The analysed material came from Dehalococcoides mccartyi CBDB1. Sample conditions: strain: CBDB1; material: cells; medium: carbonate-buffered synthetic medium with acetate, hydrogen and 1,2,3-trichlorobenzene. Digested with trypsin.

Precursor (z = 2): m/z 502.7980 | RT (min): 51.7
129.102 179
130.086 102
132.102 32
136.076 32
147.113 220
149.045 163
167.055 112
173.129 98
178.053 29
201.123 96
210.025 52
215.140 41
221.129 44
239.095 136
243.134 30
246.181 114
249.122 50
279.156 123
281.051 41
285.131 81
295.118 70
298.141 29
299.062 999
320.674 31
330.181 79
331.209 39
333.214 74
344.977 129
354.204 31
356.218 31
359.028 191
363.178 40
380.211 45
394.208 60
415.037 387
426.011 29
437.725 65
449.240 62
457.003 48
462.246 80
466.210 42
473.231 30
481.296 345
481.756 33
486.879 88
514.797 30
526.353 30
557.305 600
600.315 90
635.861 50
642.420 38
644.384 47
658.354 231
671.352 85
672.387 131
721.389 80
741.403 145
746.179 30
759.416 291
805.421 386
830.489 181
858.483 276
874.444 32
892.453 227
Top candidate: [Carbamyl]-YRVPISVK
Reliability: 70%
Fragment ions: 759.416 b6; 858.483 b7; 147.113 y1; 830.489 a7; 129.102 y1-H2O; 741.403 b6-H2O; 672.387 b5; 246.181 y2; 130.086 y1-NH3; 462.246 b3; 333.214 y3; 644.384 a5; 380.211 b6 2+; 215.140 y4-NH3 2+; 363.178 b2; 642.420 y6; 136.076 Y immonium